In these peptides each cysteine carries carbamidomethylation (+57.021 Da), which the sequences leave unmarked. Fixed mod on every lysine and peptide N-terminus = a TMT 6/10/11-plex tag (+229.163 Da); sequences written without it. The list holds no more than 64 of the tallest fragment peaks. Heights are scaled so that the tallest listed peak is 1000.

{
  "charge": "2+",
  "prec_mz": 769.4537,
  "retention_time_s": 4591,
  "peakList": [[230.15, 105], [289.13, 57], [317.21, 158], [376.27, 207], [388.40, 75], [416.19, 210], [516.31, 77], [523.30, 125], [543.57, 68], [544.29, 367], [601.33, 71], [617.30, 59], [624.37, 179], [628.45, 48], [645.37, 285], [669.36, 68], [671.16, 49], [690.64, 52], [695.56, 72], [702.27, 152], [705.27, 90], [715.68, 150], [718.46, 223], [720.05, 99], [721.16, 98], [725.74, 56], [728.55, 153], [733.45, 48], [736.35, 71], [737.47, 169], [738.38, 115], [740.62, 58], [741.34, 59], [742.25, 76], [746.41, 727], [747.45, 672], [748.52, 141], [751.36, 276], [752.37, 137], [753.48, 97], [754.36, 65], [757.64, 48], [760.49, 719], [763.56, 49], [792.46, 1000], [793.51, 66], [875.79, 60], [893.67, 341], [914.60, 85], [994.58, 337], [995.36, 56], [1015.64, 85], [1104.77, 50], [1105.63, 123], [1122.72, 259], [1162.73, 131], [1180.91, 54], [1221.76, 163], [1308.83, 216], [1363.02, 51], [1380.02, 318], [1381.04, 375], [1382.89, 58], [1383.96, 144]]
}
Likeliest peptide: SVQTTPATFK 99%
Chemical formula: C64[13C]8H118N14[15N]2O20
Theoretical neutral mass: 1536.8917 Da
Precursor error: +0.7 ppm
Share of listed intensity explained: 56%
Source protein: protein disulfide-isomerase (PAPYR_2003, A0ABQ8UVN5)
Position in protein: 473-482
Protein's organism: Paratrimastix pyriformis
Identified fragments: y5 792.46, b5 746.41, precursor-H2O++ 760.49, b3 544.29, y6 893.67, y7 994.58, b4 645.37, y8 1122.72, a5 718.46, b2 416.19, y1 376.27, y3 624.37, y9 1221.76, b1 317.21, b9 1162.73, y2 523.30, y8-NH3 1105.63, b8 1015.64, b7 914.60, a3 516.31, y4 695.56, y5 iso1 793.51, a4 617.30, a1 289.13, b4-NH3 628.45

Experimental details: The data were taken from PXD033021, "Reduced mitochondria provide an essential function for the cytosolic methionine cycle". The origin of the sample is Paratrimastix pyriformis. Conditions of this sample: material: cells; tmt channels: differential centrifugation subcellular fractions (LOPIT). Peptides were generated by digestion with trypsin. MS2 spectra: CID, acquired on Orbitrap Fusion. Fragment m/z values are accurate only to about 0.5.